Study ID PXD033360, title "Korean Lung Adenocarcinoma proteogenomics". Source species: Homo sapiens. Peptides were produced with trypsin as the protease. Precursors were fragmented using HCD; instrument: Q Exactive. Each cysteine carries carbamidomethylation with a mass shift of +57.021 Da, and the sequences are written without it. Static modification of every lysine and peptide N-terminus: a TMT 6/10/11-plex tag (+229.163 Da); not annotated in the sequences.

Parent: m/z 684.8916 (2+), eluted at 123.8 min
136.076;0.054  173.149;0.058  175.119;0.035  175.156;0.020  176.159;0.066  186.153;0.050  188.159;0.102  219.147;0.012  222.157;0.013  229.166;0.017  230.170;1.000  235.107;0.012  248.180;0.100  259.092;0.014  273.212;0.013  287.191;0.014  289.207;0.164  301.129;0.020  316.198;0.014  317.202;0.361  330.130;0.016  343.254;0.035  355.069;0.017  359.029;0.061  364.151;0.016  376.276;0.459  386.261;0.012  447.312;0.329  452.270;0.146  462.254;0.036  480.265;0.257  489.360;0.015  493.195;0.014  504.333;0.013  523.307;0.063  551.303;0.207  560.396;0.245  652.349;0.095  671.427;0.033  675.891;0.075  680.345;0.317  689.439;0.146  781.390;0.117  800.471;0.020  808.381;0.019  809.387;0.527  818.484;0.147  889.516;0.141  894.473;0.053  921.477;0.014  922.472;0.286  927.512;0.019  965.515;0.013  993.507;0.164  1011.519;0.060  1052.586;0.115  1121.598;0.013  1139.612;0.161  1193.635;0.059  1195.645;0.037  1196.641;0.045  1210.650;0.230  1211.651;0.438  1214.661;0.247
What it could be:
1. SYAEELAK: 99%
Modifications: only the fixed ones
Calculated monoisotopic mass: 1367.7702 Da
Precursor mass error: -1.2 ppm
From protein: Very-long-chain 3-oxoacyl-CoA reductase (HSD17B12, Q53GQ0)
Location: 65-72
Precursor neutral mass: 1367.769 Da
Residues the ladder does not order: none
Fragment annotation:
136.076	imm. Y
230.170	whole tag
235.107	int(YA)
259.092	int(EE)
289.207	a1
317.202	b1
330.130	int(AEE)
364.151	int(YAE)
376.276	y1
447.312	y2
452.270	a2
462.254	b2-H2O
480.265	b2
493.195	int(YAEE)
523.307	a3
551.303	b3
560.396	y3
652.349	a4
671.427	y4-H2O
675.891	parent-H2O++
680.345	b4
689.439	y4
781.390	a5
800.471	y5-H2O
809.387	b5
818.484	y5
889.516	y6
894.473	a6
922.472	b6
965.515	a7
993.507	b7
1052.586	y7